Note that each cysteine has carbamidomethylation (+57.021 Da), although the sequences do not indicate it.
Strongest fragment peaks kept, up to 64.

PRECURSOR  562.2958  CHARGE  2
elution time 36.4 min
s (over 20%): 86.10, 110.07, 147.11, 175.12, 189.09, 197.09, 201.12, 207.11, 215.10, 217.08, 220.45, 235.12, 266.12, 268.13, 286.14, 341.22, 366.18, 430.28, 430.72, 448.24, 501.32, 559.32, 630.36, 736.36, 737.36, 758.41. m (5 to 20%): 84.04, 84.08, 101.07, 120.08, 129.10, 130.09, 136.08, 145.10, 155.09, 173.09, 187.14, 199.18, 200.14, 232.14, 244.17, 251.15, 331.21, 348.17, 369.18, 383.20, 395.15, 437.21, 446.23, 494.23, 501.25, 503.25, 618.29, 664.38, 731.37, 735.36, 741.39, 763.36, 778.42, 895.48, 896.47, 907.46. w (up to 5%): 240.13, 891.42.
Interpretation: DIHQALAAER
Reliability: 99%
Alternative assignments: none close
Mods: none
Molecular formula: C47H78N16O16
Share of listed intensity explained: 40%
Bond coverage: 6 of 9
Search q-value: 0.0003
Ions assigned: 84.04: imm E-H2O; 86.10: imm L/I; 101.07: imm Q; 110.07: imm H; 175.12: y1; 201.12: a2; 348.17: b3-H2O; 366.18: b3; 446.23: y4; 448.24: y8²⁺; 494.23: b4; 559.32: y5; 630.36: y6; 741.39: y7-NH3; 758.41: y7; 895.48: y8

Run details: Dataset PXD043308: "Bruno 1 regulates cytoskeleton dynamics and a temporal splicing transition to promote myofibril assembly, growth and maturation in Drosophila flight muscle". Sample origin: Drosophila melanogaster. Sample details: material: flight muscle. Proteolysis was carried out with trypsin. Fragment spectra were generated by HCD and measured on Q Exactive HF.